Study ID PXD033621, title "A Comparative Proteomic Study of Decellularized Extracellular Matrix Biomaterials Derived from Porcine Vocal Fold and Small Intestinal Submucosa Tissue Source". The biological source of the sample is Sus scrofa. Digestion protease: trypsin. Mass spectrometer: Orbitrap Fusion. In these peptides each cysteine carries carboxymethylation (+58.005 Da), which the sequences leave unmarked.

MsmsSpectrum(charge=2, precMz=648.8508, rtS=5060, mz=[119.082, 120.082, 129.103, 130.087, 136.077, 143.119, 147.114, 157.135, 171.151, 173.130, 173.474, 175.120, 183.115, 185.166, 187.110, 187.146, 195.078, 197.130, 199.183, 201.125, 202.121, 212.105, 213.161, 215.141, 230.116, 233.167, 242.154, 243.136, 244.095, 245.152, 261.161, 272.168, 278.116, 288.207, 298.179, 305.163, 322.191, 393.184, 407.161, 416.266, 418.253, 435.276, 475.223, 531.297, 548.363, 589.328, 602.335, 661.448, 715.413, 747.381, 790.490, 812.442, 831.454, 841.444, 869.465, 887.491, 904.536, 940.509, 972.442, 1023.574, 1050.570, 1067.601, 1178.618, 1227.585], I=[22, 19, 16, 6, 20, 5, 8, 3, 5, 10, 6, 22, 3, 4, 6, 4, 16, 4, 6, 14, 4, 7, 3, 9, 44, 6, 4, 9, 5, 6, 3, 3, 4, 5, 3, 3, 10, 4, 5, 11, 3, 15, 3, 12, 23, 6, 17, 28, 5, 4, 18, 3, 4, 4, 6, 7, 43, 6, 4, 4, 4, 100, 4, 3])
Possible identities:
  TQYNEILLFR 0.99
Mods: none | Matched intensity: 61% | Precursor neutral mass: 1295.687 Da
Fragment ions: y1 = 175.12, y2 = 322.19, y3 = 435.28, y4 = 548.36, y5 = 661.45, y6 = 790.49, y7 = 904.54, y8 = 1067.60, b2 = 230.12, b3 = 393.18, y2-NH3 = 305.16, y3-NH3 = 418.25, y8-NH3 = 1050.57, y9-H2O^2+ = 589.33, b2-H2O = 212.11, a2 = 202.12, int(EI-CO) = 215.14, int(LF-CO) = 233.17, int(EI) = 243.14, int(NE) = 244.10, int(LF) = 261.16, int(YN) = 278.12, int(YNE) = 407.16, immonium F = 120.08, immonium Y = 136.08